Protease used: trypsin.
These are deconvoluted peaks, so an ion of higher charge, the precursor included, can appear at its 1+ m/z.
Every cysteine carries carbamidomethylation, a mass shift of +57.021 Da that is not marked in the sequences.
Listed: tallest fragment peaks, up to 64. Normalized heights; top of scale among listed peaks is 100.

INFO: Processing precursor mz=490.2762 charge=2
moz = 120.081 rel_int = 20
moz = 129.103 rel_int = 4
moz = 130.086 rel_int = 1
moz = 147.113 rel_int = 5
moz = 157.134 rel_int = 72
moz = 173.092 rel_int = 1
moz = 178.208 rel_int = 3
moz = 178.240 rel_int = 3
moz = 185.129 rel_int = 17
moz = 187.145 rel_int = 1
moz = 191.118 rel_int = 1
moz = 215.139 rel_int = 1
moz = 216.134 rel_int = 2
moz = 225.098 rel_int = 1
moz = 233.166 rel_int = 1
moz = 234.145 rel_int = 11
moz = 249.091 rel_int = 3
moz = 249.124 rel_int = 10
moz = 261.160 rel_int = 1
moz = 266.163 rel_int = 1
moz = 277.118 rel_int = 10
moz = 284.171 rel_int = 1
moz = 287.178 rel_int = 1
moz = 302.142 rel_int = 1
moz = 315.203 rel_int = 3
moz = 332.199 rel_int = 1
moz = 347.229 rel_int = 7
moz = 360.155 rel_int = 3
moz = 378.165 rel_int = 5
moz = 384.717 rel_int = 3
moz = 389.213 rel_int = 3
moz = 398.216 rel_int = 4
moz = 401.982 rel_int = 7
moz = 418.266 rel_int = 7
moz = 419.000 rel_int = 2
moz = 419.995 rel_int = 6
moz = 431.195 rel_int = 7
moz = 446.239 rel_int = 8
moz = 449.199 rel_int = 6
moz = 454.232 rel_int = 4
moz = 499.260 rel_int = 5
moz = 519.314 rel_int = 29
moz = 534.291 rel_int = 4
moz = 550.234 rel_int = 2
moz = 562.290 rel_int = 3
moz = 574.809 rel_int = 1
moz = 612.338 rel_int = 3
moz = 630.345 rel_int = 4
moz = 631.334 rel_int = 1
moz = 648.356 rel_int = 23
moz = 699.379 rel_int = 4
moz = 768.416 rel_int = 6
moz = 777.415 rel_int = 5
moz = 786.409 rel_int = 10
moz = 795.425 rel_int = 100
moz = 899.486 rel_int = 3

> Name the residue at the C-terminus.
K (lysine).

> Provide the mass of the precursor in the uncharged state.
978.538 Da, obtained as 2 × (m/z − 1.00728).

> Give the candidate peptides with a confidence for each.
AIFETALSK
Confidence: confident

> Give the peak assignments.
Imm-F at 120.08, y1-H2O at 129.10, y1-NH3 at 130.09, y1 at 147.11, a2 at 157.13, TA internal at 173.09, b2 at 185.13, y2-H2O at 216.13, IF-CO internal at 233.17, y2 at 234.15, FE-CO internal at 249.12, IF internal at 261.16, FE internal at 277.12, b3 at 332.20, y3 at 347.23, FET-H2O internal at 360.16, FET internal at 378.17, y7-H2O²⁺ at 389.21, y7²⁺ at 398.22, y4 at 418.27, y5 at 519.31, a5 at 534.29, b5 at 562.29, y6-H2O at 630.35, y6-NH3 at 631.33, y6 at 648.36, y7-H2O at 777.42, y7 at 795.43